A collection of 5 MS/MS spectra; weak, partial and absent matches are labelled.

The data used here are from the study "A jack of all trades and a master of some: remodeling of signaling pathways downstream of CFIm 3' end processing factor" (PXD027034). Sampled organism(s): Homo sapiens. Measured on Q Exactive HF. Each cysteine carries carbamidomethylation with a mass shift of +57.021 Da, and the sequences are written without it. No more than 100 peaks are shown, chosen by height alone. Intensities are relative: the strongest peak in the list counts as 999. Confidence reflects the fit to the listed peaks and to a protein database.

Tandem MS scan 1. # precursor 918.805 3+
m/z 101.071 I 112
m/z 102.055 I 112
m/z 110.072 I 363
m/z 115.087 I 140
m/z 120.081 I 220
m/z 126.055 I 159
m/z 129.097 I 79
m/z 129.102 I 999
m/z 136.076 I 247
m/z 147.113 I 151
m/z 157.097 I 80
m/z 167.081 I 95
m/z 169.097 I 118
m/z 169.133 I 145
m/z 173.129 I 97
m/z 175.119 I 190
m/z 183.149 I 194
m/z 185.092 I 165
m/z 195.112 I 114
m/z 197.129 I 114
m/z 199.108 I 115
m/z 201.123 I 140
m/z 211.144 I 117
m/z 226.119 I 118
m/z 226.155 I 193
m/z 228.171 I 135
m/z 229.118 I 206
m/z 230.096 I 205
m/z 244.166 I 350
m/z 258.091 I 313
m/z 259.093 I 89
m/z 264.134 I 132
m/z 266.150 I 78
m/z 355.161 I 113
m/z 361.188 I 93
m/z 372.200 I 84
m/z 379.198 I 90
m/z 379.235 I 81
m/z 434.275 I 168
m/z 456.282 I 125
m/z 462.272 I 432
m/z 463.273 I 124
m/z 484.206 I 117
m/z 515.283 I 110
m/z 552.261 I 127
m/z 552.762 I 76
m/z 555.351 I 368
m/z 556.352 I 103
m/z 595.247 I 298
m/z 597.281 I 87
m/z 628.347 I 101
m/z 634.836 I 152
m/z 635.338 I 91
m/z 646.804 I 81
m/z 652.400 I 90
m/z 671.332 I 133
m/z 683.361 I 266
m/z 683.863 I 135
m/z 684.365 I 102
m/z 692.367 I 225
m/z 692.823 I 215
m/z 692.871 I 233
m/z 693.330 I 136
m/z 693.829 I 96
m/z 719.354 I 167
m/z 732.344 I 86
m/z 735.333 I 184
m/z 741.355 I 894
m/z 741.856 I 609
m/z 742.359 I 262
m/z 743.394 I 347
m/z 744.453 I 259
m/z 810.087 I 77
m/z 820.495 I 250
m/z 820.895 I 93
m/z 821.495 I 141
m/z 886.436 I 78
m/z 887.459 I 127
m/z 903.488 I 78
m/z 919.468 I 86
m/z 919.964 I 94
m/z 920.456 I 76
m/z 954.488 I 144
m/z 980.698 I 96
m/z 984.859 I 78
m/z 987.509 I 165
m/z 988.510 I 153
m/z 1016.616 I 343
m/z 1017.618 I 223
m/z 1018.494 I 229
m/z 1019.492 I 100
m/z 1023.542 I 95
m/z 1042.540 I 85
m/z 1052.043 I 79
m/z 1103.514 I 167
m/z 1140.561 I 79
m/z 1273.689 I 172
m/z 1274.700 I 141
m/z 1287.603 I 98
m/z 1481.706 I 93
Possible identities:
  VEVKVPPAPVPCPPPSPGPSAVPSS[+79.9663]PK	70%
  VEVKVPPAPVPCPPPSPGPS[+79.9663]AVPSSPK	15%
  VEVKVPPAPVPCPPPSPGPSAVPS[+79.9663]SPK	10%
Source protein: BAG family molecular chaperone regulator 3 (BAG3, O95817)
Protein's organism: Homo sapiens
Interpreted peaks (top candidate): 147.113 is y1 | 244.166 is y2 | 595.247 is y5 | 1103.514 is y11 | 552.261 is y11++ | 1287.603 is y13 | 692.823 is y14++ | 1481.706 is y15 | 741.355 is y15++ | 229.118 is b2 | 456.282 is b4 | 555.351 is b5 | 652.400 is b6 | 820.495 is b8 | 1016.616 is b10 | 1273.689 is b12 | 903.488 is b18++ | 129.102 is y1-H2O | 226.155 is y2-H2O | 157.097 is y3-H3PO4++ | 692.367 is y15-H3PO4++ | 732.344 is y15-H2O++ | 954.488 is y20-H3PO4++ | 628.347 is b12-H2O++ | 201.123 is a2 | 266.150 is int. PPA | 379.198 is int. PPPS | 462.272 is int. PPAPV | 102.055 is immonium E | 463.273 is int. PPAPV M+1 | 552.762 is y11++ M+1 | 556.352 is b5 M+1 | 692.871 is y15-H3PO4++ M+1 | 693.330 is y14++ M+1 | 693.829 is y14++ M+2 | 741.856 is y15++ M+1 | 742.359 is y15++ M+2 | 821.495 is b8 M+1 | 1017.618 is b10 M+1 | 1274.700 is b12 M+1

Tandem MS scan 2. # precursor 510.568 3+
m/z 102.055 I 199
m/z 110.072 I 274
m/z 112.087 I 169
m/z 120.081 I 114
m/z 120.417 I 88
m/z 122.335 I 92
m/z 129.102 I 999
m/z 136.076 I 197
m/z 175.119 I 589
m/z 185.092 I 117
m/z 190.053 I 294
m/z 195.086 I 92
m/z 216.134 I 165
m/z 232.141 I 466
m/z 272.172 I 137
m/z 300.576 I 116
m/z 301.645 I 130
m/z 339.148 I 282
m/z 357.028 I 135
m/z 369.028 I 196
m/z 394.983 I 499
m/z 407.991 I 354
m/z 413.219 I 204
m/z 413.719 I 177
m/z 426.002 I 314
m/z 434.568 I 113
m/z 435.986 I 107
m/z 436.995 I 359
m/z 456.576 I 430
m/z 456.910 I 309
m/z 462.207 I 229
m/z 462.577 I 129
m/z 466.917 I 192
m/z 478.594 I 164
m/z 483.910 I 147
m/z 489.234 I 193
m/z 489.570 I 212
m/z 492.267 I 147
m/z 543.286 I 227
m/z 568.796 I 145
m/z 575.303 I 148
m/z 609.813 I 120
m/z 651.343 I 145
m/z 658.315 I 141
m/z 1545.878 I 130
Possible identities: unidentified

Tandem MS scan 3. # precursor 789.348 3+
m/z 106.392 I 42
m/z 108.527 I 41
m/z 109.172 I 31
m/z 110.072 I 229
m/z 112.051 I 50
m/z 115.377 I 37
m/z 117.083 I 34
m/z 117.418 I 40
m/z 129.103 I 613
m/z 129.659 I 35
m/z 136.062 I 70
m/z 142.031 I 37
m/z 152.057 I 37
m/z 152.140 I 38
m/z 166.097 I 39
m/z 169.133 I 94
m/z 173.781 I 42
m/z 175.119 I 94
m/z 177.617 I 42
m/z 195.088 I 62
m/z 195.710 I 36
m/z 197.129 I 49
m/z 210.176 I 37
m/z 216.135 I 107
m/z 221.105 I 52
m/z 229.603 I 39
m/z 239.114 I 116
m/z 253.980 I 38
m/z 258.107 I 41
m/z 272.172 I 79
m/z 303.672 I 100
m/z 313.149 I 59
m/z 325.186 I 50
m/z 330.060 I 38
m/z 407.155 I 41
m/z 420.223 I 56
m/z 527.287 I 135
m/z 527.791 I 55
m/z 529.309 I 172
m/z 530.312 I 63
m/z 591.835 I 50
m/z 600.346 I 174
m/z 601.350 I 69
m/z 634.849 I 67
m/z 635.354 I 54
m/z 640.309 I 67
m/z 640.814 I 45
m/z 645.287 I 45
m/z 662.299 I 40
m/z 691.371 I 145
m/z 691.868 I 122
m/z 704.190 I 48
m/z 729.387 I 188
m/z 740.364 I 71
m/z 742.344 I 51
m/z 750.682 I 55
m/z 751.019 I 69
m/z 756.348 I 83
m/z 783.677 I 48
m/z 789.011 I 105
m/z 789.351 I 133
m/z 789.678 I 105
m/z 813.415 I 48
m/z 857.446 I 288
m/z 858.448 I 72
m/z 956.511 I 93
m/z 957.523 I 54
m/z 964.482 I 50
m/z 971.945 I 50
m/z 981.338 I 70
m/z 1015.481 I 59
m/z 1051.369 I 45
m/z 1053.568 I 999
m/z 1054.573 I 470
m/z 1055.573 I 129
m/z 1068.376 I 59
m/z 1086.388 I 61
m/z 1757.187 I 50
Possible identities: no reliable match

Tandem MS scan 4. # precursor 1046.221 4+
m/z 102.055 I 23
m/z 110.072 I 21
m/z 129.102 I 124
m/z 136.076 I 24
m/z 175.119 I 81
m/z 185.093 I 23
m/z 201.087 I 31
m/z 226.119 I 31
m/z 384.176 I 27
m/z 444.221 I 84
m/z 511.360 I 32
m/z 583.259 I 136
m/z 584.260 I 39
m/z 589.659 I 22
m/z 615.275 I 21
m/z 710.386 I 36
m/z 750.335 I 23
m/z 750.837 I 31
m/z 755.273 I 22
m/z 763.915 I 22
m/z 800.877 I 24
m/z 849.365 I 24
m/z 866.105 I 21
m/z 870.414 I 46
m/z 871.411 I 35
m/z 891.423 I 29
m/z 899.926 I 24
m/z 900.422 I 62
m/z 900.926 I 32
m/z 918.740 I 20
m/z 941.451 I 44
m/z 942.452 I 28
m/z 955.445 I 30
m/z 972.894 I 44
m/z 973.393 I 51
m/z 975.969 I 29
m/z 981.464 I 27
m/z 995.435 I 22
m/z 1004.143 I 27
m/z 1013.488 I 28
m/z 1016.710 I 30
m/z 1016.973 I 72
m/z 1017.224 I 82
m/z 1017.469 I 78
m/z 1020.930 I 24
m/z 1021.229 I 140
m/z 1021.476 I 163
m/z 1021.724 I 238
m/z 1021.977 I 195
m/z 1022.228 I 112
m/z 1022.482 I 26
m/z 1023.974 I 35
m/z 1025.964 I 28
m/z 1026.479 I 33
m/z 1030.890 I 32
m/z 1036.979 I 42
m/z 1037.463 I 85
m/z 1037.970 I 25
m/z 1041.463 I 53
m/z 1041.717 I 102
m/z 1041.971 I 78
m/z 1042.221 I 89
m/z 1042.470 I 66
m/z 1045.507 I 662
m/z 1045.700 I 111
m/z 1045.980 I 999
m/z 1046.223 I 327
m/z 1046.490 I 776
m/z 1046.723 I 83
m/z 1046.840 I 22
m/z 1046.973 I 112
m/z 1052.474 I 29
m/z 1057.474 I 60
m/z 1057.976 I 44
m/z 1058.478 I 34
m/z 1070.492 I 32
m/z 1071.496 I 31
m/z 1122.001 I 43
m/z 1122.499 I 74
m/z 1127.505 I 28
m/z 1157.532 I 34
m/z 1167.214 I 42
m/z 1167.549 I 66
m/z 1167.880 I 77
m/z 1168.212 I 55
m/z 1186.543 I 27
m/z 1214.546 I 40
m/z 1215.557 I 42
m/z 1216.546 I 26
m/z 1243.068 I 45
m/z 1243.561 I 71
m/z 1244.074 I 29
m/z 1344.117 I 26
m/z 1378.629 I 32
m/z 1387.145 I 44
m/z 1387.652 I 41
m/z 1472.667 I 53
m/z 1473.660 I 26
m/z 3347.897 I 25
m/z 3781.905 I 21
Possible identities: not identified

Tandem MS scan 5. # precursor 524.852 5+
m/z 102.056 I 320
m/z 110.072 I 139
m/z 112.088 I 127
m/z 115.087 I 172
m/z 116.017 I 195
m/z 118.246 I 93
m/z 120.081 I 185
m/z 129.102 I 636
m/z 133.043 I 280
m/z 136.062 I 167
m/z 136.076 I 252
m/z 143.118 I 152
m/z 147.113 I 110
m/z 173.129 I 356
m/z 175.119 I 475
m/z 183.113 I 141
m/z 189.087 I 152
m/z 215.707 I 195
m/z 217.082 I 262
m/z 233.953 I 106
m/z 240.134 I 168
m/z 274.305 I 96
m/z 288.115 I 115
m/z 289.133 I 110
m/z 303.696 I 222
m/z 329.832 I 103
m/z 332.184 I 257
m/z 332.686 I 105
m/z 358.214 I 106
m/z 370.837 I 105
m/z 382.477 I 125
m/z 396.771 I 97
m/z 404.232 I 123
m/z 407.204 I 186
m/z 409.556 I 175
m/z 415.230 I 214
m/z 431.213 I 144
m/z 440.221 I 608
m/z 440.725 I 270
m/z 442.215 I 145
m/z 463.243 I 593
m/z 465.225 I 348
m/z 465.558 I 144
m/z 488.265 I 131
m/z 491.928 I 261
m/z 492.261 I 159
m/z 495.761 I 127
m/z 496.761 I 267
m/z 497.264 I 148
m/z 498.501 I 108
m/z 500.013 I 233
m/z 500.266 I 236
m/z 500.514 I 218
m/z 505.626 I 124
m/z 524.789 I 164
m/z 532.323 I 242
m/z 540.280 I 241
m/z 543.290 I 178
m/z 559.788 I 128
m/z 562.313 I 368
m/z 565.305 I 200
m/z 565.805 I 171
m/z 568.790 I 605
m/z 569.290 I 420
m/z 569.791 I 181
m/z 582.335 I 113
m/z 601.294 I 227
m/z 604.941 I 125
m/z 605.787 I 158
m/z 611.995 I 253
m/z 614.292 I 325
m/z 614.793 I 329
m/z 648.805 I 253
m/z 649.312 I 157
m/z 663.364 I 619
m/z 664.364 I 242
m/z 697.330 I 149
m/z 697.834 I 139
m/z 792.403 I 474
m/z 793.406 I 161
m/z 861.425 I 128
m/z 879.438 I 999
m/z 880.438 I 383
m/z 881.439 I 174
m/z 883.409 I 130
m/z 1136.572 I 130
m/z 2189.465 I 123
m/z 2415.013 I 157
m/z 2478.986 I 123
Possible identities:
  TPKHS[+79.9663]PIKEEPCGSLSETVCKR	70%
  T[+79.9663]PKHSPIKEEPCGSLSETVCKR	30%
Source protein: Male-specific lethal 1 homolog (MSL1, Q68DK7)
Protein's organism: Homo sapiens
Interpreted peaks (top candidate): 175.119 is y1 | 463.243 is y3 | 562.313 is y4 | 663.364 is y5 | 332.184 is y5++ | 792.403 is y6 | 879.438 is y7 | 440.221 is y7++ | 496.761 is y8++ | 540.280 is y9++ | 1136.572 is y10 | 568.790 is y10++ | 648.805 is y11++ | 697.330 is y12++ | 465.225 is y12+++ | 614.292 is b10++ | 442.215 is b11+++ | 861.425 is y7-H2O | 431.213 is y7-H2O++ | 559.788 is y10-H2O++ | 565.305 is b10-H3PO4++ | 189.087 is int. SE-CO | 217.082 is int. SE | 289.133 is int. CK | 500.266 is int. IKEE | 102.056 is immonium E | 110.072 is immonium H | 112.088 is immonium R-NH3 | 133.043 is immonium C(cam) | 332.686 is y5++ M+1 | 440.725 is y7++ M+1 | 465.558 is y12+++ M+1 | 497.264 is y8++ M+1 | 565.805 is b10-H3PO4++ M+1 | 569.290 is y10++ M+1 | 569.791 is y10++ M+2 | 614.793 is b10++ M+1 | 649.312 is y11++ M+1 | 664.364 is y5 M+1 | 697.834 is y12++ M+1 | 793.406 is y6 M+1 | 880.438 is y7 M+1 | 881.439 is y7 M+2